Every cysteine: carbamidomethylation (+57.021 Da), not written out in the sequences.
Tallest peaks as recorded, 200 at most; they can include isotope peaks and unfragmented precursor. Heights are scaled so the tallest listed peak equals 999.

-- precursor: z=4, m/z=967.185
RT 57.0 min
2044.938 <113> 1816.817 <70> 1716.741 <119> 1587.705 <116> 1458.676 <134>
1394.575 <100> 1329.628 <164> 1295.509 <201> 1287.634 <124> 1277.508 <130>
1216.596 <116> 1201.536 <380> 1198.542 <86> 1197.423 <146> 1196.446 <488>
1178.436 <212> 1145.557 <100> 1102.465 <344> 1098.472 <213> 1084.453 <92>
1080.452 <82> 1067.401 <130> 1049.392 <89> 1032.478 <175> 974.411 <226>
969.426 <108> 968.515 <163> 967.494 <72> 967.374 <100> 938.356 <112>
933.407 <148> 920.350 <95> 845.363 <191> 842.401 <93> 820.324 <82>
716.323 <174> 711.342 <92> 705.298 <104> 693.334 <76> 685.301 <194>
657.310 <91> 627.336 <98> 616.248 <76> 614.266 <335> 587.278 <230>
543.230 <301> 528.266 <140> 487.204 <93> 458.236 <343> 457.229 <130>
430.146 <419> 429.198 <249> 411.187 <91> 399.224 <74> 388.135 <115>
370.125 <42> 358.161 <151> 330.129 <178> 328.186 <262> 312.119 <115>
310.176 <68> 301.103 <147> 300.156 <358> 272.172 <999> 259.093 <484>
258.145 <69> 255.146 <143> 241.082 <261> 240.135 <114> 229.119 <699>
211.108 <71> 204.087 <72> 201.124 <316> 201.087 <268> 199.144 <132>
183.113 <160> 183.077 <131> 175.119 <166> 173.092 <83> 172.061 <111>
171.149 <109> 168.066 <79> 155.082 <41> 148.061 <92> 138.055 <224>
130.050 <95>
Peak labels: y1 +R 175.12, y2 +P 272.17, y4 +GE 458.24, y5 +E 587.28, y6 +E 716.32, y7 +E 845.36, y8 +E 974.41, y9 +Q 1102.47, y10 +V 1201.54, y11 +K 1329.63, y12 +E 1458.68, y13 +E 1587.71, y14 +E 1716.74, b8 938.36, b9 +E 1067.40, b10 +E 1196.45, b11 +V 1295.51, b12 +V 1394.58, y2-NH3 255.15, y9-H2O 1084.45, y9-NH3²⁺ 543.23, b7-H3PO4 711.34, b8-H2O 920.35, b9-H3PO4 969.43, b9-H2O 1049.39, b10-H3PO4 1098.47, b10-H2O 1178.44, b11-H2O 1277.51, a3 258.15, int VV-CO 171.15, int EA-CO 173.09, int EA-H2O 183.08, int VV 199.14, int EA 201.09, int EV-CO 201.12, int EV-H2O 211.11, int EV 229.12, int EE-H2O 241.08, int EE 259.09, int VEA 300.16, int EVV-H2O 310.18, int EAE-H2O 312.12, int EVV 328.19, int EAE 330.13, int EEV 358.16, int EEE-H2O 370.13, int EEE 388.14, int VVEA 399.22, int VEAE 429.20, int EEVV 457.23, int EEEV 487.20
Possible peptides:
1. EGVRAS(ph)EEEEVVEAEVVEVEEEKVQEEEEGEPR, probability 90%
Modified residues: phosphorylation on S6 | Calculated monoisotopic mass: 3864.6950 Da | Bonds covered: 18 of 32 | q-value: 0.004 | Protein match: Serpin family A member 10 (SERPINA10, A0A5F5Q4D2) | Protein positions: 67-99 | Organism: Equus caballus | Precursor neutral mass: 3864.711 Da | Order not fixed by the main ion series: E1-E8, E13-V19, G30-E31

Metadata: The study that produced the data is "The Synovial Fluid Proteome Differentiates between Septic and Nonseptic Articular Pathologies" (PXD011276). The specimen is from Equus caballus. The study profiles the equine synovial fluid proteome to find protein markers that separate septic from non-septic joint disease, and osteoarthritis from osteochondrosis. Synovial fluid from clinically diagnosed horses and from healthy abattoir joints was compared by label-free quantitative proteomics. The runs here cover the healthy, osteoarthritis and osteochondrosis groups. Sample conditions: material: synovial fluid; health: osteoarthritis; extract: ProteoMiner low-abundance protein enrichment, on-bead tryptic digest. Digestion: trypsin. Recorded on Q Exactive.